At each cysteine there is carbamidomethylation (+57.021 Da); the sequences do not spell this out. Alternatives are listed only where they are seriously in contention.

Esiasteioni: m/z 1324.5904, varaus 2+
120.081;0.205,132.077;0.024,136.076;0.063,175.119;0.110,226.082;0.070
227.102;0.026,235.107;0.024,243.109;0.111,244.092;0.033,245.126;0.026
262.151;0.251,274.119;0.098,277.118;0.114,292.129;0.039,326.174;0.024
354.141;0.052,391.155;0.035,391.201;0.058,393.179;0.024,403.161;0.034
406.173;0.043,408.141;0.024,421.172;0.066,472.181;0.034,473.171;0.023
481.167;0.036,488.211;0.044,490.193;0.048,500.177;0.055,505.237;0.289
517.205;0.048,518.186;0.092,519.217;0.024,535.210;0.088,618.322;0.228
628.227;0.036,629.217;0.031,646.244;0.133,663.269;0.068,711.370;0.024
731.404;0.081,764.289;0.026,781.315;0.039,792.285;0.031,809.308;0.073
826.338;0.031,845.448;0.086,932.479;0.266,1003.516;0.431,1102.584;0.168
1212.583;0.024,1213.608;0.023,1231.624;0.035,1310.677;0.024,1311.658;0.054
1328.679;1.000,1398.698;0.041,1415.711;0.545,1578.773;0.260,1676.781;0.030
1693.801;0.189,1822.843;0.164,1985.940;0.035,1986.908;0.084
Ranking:
* GSFENQYEDYSPEVASNIINESR [almost certain]
Theoretical neutral mass: 2647.1674 Da
Precursor mass error: -0.4 ppm
Cleavages seen: 19 of 22
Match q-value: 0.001
From protein: LanC-like protein 2 (LOC118267121, A0A2H1W9F7)
Stretches of unproven order: G1-F3, N20-E21
Matched peaks:
120.08	F immonium
136.08	Y immonium
175.12	y1
226.08	internal-EN-H2O
227.10	internal-PE
235.11	internal-SF
243.11	internal-NQ
244.09	internal-EN
245.13	y2-NH3
262.15	y2
274.12	b3-H2O
277.12	internal-FE
292.13	b3
326.17	internal-PEV
393.18	a4
403.16	b4-H2O
406.17	internal-NQY
408.14	internal-YED
421.17	b4
488.21	y4-NH3
505.24	y4
517.21	b5-H2O
518.19	b5-NH3
519.22	internal-FENQ
535.21	b5
618.32	y5
646.24	b6-NH3
663.27	b6
731.40	y6
809.31	b7-NH3
826.34	b7
845.45	y7
932.48	y8
1003.52	y9
1102.58	y10
1213.61	y11-H2O
1231.62	y11
1310.68	y12-H2O
1311.66	y12-NH3
1328.68	y12
1415.71	y13
1578.77	y14
1676.78	y15-NH3
1693.80	y15
1822.84	y16

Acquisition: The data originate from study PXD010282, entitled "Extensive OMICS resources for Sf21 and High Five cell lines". The study's record names Spodoptera frugiperda and Trichoplusia ni. Sample conditions: strain: Sf21; material: cells; extract: tryptic peptides, high pH reversed-phase prefractionated; method: MaxQuant Andromeda peak list, HCD FTMS. Digestion enzyme: trypsin. Fragment m/z values are singly charged equivalents where a charge could be assigned, and as recorded otherwise.